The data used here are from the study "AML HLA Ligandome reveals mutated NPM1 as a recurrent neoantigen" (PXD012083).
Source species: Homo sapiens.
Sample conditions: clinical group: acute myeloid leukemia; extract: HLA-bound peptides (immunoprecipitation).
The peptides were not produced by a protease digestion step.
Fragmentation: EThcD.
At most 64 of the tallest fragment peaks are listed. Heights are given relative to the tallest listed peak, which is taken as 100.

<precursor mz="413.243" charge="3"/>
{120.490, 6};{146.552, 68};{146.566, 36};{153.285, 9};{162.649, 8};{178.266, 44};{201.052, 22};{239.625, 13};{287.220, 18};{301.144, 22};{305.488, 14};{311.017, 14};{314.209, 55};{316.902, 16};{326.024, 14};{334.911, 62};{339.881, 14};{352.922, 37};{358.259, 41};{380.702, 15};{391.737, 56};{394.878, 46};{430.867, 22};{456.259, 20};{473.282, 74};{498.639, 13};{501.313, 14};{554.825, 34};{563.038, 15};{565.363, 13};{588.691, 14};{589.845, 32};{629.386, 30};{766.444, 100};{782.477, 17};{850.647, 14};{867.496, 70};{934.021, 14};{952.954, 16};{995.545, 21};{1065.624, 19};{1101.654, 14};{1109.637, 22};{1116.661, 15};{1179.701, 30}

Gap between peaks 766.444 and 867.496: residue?
Peak-to-peak difference 101.052; matches threonine (T), residue mass 101.048.

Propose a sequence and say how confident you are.
RLADHRTQIK
Probability correct: 0.99

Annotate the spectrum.
c6 (766.444), c4 (473.282), c7 (867.496), y6++ (391.737), c3 (358.259), c9++ (554.825), z5 (629.386), c8 (995.545), b4 (456.259), c2 (287.220), y6 (782.477)

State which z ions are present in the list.
z5.

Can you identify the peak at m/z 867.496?
Ion c7 is the peak at m/z 867.496: the first 7 residues (RLADHRT), charge 1+.

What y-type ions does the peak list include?
y6.

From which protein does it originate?
Guanine nucleotide exchange protein SMCR8 (SMCR8, Q8TEV9), residues 829 to 838.